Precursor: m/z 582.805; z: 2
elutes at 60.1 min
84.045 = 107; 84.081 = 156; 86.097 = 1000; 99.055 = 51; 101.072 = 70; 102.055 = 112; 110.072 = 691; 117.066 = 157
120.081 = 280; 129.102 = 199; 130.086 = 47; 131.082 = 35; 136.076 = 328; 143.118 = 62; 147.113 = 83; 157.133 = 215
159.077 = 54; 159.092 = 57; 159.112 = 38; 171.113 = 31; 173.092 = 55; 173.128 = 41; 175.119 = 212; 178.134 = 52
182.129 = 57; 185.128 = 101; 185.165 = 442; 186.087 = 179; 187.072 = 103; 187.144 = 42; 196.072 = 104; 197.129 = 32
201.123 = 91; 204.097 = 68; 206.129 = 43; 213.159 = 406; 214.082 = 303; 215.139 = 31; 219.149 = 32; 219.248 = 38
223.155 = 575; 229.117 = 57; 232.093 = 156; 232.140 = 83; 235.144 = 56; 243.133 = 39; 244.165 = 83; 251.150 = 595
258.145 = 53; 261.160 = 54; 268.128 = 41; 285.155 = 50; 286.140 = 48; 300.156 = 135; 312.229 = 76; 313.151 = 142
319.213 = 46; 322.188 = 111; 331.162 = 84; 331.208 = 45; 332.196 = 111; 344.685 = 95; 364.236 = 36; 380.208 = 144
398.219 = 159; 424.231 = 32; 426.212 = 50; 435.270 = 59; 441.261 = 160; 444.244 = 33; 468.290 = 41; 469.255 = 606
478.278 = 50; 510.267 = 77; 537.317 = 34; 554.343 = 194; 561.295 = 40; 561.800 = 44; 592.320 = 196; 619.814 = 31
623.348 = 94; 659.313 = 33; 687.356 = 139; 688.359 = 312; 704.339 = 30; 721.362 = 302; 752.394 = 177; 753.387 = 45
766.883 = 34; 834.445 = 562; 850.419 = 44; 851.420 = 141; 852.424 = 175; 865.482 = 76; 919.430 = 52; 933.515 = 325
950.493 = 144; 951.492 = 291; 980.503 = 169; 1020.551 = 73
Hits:
1. [Carbamidomethyl]-SSVLENFVGR (more likely than not, 80%)
Neutral mass: 1163.595 Da
Assignments: 84.045 -> E-H2O immonium, 86.097 -> L/I immonium, 102.055 -> E immonium, 117.066 -> a1, 120.081 -> F immonium, 175.119 -> y1, 204.097 -> a2, 214.082 -> b2-H2O, 232.093 -> b2, 232.140 -> y2, 313.151 -> b3-H2O, 331.162 -> b3, 331.208 -> y3, 444.244 -> b4, 478.278 -> y4, 592.320 -> y5, 704.339 -> y6-NH3, 721.362 -> y6, 834.445 -> y7, 933.515 -> y8, 1020.551 -> y9

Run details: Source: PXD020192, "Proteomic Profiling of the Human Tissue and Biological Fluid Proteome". The biological source of the sample is Homo sapiens. The proteins were cleaved with trypsin. Recorded with HCD fragmentation (instrument: Q Exactive HF).